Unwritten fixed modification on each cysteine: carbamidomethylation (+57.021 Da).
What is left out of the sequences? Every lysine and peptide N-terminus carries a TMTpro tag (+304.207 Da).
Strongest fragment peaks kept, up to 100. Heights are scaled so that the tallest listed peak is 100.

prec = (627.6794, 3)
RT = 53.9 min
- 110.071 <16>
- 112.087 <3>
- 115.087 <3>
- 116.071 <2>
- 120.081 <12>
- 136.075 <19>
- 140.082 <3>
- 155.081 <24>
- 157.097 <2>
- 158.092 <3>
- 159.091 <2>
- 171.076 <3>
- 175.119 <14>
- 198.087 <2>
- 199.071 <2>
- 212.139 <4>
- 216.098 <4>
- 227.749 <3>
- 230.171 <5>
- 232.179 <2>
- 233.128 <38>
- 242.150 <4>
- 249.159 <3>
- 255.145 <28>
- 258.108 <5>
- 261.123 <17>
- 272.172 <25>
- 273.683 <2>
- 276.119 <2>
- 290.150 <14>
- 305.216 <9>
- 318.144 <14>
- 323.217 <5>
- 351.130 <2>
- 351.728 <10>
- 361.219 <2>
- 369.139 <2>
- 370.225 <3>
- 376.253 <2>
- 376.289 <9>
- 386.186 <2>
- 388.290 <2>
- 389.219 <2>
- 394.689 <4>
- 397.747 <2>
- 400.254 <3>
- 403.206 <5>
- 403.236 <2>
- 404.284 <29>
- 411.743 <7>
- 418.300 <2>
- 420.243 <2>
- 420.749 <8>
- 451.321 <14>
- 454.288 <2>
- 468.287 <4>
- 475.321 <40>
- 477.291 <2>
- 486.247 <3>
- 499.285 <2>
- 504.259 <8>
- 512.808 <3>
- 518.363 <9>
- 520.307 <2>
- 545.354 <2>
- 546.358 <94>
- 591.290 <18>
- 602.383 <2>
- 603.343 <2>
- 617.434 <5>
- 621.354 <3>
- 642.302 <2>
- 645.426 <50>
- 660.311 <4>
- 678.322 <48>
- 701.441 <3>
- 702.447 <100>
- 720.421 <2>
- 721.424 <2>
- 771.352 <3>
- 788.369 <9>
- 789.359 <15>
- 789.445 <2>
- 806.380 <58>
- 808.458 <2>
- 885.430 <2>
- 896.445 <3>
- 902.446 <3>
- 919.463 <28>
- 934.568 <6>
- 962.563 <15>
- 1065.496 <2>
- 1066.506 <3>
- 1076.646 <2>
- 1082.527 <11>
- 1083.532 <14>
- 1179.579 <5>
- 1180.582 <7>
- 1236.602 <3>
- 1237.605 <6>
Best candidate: VAAVGPYIQSSTMPR
How sure: near certain
PTMs: only the fixed ones
Error: +0.7 ppm
Matched intensity: 79%
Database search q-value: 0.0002
Fragment annotation: 112.087 -> R-NH3 immonium, 136.075 -> Y immonium, 155.081 -> GP internal, 157.097 -> VG internal, 158.092 -> y1-NH3, 175.119 -> y1, 198.087 -> QS-H2O internal, 216.098 -> QS internal, 233.128 -> PY-CO internal, 242.150 -> IQ internal, 255.145 -> y2-NH3, 258.108 -> SST-H2O internal, 261.123 -> PY internal, 272.172 -> y2, 276.119 -> SST internal, 305.216 -> whole tag, 318.144 -> GPY internal, 376.289 -> a1, 386.186 -> y3-NH3, 394.689 -> y7-H2O(2+), 404.284 -> b1, 475.321 -> b2, 486.247 -> y4-H2O, 504.259 -> y4, 518.363 -> a3, 546.358 -> b3, 591.290 -> y5, 617.434 -> a4, 645.426 -> b4, 660.311 -> y6-H2O, 678.322 -> y6, 702.447 -> b5, 788.369 -> y7-H2O, 789.359 -> y7-NH3, 806.380 -> y7, 902.446 -> y8-NH3, 919.463 -> y8, 934.568 -> a7, 962.563 -> b7, 1065.496 -> y9-NH3, 1066.506 -> y9-NH3 13C, 1082.527 -> y9, 1083.532 -> y9 13C, 1179.579 -> y10, 1236.602 -> y11

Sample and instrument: The origin of the sample is Homo sapiens. Recorded for this sample: material: cells. Digested with trypsin. The technique used to fragment the peptides was HCD.